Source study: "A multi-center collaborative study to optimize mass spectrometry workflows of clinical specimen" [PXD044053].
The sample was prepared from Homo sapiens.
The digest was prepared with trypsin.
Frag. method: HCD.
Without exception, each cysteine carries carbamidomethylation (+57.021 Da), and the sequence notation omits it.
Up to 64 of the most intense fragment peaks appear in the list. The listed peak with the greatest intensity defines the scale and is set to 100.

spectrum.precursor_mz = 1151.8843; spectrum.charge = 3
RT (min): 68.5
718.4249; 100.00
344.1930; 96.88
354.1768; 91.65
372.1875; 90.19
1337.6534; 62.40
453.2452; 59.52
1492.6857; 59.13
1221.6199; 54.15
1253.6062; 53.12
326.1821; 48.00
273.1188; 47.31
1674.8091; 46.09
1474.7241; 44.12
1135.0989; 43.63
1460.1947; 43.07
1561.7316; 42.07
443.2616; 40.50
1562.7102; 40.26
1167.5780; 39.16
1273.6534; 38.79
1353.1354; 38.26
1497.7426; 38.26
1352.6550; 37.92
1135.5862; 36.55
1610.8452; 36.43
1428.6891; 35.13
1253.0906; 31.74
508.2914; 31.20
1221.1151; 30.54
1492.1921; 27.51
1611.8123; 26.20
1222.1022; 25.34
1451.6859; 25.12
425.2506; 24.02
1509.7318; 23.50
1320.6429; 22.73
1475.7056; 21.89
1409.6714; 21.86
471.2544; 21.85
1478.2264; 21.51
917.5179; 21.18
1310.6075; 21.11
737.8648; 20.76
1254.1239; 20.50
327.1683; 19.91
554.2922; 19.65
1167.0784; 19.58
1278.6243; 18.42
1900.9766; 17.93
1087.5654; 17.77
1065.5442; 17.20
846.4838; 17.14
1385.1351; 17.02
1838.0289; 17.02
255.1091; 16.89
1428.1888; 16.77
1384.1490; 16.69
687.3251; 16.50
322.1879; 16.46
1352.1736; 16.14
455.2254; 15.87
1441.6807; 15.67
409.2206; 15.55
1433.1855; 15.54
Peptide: GTGGVVTDFDGDGM[+15.9949]LDLILSHGESM[+15.9949]AQPLSVFR (confident, 99%)
Chemical formula: C148H233N39O52S2
Monoisotopic mass: 3452.6228 Da
Precursor mass error: +2.4 ppm
Share of listed intensity explained: 67%
From protein: Cartilage acidic protein 1 (CRTAC1, Q9NQ79)
Species: Homo sapiens
Precursor neutral mass: 3452.631 Da
Marked peaks:
| m/z | ion |
|---|---|
| 255.11 | b4-H2O+ |
| 273.12 | b4+ |
| 322.19 | y2+ |
| 344.19 | a5+ |
| 354.18 | b5-H2O+ |
| 372.19 | b5+ |
| 443.26 | a6+ |
| 453.25 | b6-H2O+ |
| 471.25 | b6+ |
| 508.29 | y4+ |
| 554.29 | b7-H2O+ |
| 687.33 | b8+ |
| 718.42 | y6+ |
| 737.86 | y13++ |
| 846.48 | y7+ |
| 917.52 | y8+ |
| 1167.08 | y21++ |
| 1167.58 | y21++ 13C |
| 1221.12 | y23-CH4SO++ |
| 1221.62 | y23-CH4SO++ 13C |
| 1253.09 | y23++ |
| 1273.65 | y12-CH4SO+ |
| 1278.62 | y24-CH4SO++ |
| 1310.61 | y24++ |
| 1320.64 | y12-NH3+ |
| 1337.65 | y12+ |
| 1384.15 | y25++ |
| 1409.67 | y26-CH4SO++ |
| 1433.19 | y26-NH3++ |
| 1441.68 | y26++ |
| 1460.19 | y27-CH4SO++ |
| 1474.72 | y13+ |
| 1492.19 | y27++ |
| 1492.69 | y27++ 13C |
| 1497.74 | y14-CH4SO+ |
| 1561.73 | y14+ |
| 1674.81 | y15+ |
| 1900.98 | y17+ |